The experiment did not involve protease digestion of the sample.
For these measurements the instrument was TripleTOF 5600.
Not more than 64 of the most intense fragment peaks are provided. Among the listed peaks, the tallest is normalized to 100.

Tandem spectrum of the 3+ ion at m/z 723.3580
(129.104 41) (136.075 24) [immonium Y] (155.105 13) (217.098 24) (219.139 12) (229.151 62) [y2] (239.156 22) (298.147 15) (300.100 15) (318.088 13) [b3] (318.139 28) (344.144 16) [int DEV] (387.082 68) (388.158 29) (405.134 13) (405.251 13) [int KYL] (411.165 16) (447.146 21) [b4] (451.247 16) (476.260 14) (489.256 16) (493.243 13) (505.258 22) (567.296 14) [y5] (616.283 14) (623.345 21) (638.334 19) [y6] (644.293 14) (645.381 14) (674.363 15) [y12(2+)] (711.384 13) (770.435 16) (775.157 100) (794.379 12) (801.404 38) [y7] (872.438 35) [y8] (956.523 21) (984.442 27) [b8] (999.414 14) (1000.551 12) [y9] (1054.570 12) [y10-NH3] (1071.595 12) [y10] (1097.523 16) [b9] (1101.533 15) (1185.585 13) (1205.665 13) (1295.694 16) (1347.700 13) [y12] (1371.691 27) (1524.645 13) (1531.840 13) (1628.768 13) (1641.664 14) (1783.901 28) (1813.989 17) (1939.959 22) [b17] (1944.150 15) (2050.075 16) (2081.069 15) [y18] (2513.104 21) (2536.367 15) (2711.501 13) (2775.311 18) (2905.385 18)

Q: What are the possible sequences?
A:
1. SDDEVFKYLAKAYASNHPI	0.90